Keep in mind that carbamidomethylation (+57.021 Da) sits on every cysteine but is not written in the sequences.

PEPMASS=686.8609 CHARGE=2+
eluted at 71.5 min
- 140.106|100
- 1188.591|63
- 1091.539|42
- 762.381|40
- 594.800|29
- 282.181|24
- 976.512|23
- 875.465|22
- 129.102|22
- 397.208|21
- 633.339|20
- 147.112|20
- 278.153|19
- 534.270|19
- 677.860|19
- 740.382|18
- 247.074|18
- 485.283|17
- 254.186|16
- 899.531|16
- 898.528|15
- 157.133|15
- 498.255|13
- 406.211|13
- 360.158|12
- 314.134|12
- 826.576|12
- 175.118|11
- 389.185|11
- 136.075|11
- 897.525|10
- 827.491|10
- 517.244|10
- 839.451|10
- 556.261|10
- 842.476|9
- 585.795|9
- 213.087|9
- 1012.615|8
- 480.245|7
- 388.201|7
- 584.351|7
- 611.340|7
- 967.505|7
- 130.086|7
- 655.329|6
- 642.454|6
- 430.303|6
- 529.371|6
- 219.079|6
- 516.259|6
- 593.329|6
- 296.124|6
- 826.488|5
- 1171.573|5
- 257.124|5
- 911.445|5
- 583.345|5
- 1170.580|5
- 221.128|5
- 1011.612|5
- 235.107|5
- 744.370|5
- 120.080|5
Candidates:
#1 K(prop)PDTIEVQQMK (more likely than not)
#2 (prop)-KPDTIEVQQMK (less likely)
Positional isomers that this scan does not fully resolve.
Peak annotations (top candidate):
y1-18 129.102
y1-17 130.086
y1 147.112
a1 157.133
PD internal 213.087
a2 254.186
QQ internal 257.124
y2 278.153
b2 282.181
PDT-18 internal 296.124
PDT internal 314.134
y3-18 388.201
y3-17 389.185
b3 397.208
y3 406.211
b4-18 480.245
b4 498.255
y4-18 516.259
y4-17 517.244
y4 534.270
PDTIE internal 556.261
a5 583.345
y10-18^2 585.795
b5-18 593.329
y10^2 594.800
b5 611.340
y5 633.339
PDTIEV internal 655.329
parent-18^2 677.860
b6 740.382
y6-18 744.370
y6 762.381
b7 839.451
y7 875.465
b8 967.505
y8 976.512
y9 1091.539
y10-18 1170.580
y10-17 1171.573
y10 1188.591

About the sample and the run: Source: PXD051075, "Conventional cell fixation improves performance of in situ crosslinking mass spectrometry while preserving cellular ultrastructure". Species listed for the study: Escherichia coli and Homo sapiens. Conditions of this sample: strain: A549; material: cells; treatment: 4% formaldehyde fixation; dose: 1 mM labeling reagent; time: 30 min labeling; medium: Ham's F-12K with 10% FBS. Cleaved with trypsin. Fragmentation was carried out by HCD, with Orbitrap Eclipse as the instrument.